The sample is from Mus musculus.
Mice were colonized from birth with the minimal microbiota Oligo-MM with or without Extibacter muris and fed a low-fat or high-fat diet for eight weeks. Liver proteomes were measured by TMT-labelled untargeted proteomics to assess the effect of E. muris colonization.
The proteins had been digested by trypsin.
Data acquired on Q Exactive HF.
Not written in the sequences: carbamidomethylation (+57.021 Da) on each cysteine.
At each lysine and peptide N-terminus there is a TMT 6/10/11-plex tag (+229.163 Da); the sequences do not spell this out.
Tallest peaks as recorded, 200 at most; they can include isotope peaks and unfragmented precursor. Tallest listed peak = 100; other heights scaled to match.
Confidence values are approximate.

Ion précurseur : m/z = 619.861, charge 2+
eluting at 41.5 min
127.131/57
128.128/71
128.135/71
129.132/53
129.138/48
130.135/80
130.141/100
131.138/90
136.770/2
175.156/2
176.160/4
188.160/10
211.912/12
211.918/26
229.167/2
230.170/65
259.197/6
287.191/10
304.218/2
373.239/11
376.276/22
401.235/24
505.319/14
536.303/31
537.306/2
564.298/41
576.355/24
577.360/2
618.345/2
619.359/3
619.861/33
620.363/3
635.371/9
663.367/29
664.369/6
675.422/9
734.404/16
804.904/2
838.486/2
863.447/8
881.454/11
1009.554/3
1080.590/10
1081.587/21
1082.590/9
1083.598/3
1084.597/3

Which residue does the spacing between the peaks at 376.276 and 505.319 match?
Observed difference: 129.043. Matching residue: glutamate (E). Residue mass: 129.043.

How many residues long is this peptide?
7 residues.

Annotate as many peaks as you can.
tag reporter 130.141, tag reporter 131.138, tag reporter 130.135, tag reporter 128.128, tag reporter 128.135, whole tag 230.170, tag reporter 127.131, tag reporter 129.132, tag reporter 129.138, b3 564.298, prec^2+ 619.861, a3 536.303, b4 663.367, b2 401.235, y3 576.355, y1 376.276, b5 734.404, y2 505.319, a2 373.239, b1 287.191, a4 635.371, y4 675.422, b6 863.447, a1 259.197, b4 iso1 664.369, prec^2+ iso1 620.363, a3 iso1 537.306, y5 838.486, y3 iso1 577.360

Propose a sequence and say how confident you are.
GNYVAEK
Est. probability: 99%